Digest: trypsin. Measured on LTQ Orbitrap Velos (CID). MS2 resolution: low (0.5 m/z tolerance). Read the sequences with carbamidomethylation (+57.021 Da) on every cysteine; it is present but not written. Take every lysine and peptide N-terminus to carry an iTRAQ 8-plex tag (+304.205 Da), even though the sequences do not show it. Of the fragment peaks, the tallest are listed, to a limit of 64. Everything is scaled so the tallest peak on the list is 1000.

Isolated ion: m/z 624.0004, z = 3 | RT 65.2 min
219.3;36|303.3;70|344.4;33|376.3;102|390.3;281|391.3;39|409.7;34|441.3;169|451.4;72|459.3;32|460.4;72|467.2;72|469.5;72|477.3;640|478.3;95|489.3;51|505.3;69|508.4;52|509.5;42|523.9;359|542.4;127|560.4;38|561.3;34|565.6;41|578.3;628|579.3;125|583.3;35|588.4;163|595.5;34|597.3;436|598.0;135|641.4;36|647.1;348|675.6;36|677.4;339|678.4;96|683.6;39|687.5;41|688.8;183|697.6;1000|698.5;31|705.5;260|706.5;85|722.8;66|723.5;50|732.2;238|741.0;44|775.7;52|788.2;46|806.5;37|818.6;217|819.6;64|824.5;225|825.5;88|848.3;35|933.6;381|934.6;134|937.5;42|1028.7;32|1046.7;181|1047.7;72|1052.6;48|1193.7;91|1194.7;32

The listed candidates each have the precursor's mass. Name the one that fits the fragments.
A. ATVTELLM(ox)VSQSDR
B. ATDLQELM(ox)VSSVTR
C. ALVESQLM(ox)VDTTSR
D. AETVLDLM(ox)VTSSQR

Chosen: D (AETVLDLM(ox)VTSSQR). b and y ions matched to peaks: 8 for A, 5 for B, 8 for C and 18 for D.

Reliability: 99%
Ion assignments:
ion	m/z
y2	303.3
b1	376.3
y3	390.3
y3+i	391.3
y4-H2O	459.3
y8^2	469.5
y4	477.3
y4+i	478.3
b2	505.3
b7^2	523.9
y5-H2O	560.4
y5	578.3
y5+i	579.3
y10^2	583.3
b8-H2O^2 or b3-H2O	588.4
b8^2	597.3
b9^2	647.1
y6	677.4
y6+i	678.4
y12^2	683.6
b4-H2O	687.5
b10^2	697.6
b4	705.5
b4+i	706.5
b11-H2O^2	732.2
b11^2	741.0
b5	818.6
b5+i	819.6
y7	824.5
y7+i	825.5
b6	933.6
b6+i	934.6
y8	937.5
b7-H2O	1028.7
b7	1046.7
b7+i	1047.7
y9	1052.6
b8	1193.7
b8+i	1194.7